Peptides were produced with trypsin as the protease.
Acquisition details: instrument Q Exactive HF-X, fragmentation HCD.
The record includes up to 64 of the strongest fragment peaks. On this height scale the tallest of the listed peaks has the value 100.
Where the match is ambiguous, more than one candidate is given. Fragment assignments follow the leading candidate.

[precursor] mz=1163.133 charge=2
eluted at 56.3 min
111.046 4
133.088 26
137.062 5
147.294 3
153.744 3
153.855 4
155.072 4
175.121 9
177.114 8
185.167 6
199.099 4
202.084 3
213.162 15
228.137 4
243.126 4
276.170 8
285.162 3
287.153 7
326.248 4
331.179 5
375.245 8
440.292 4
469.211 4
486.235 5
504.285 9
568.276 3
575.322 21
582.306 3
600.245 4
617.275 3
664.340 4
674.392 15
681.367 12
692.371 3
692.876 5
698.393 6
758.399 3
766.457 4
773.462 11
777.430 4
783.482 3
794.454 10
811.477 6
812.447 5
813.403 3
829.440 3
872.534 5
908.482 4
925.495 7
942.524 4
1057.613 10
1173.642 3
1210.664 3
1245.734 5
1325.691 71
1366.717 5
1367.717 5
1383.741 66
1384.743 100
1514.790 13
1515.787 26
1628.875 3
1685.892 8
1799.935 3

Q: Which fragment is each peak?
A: 175.121 = y1+, 276.170 = y2+, 504.285 = y4+, 575.322 = y5+, 674.392 = y6+, 773.462 = y7+, 872.534 = y8+, 1057.613 = y10+, 1383.741 = y13+, 692.371 = y13++, 1514.790 = y14+, 213.162 = b2+, 326.248 = b3+, 440.292 = b4+, 698.393 = b7+, 811.477 = b8+, 942.524 = b9+, 1366.717 = y13-NH3+, 681.367 = b7-NH3+, 794.454 = b8-NH3+, 925.495 = b9-NH3+, 185.167 = a2+, 783.482 = a8+, 285.162 = internal NGL, 692.876 = y13++ iso1, 1367.717 = y13-NH3+ iso1, 1384.743 = y13+ iso1

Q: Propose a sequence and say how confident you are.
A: VLINSNGLMPNDGQVVVAEVTR
Confidence: 99%

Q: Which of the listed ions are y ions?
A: y1, y2, y4, y5, y6, y7, y8, y10, y13 and y14.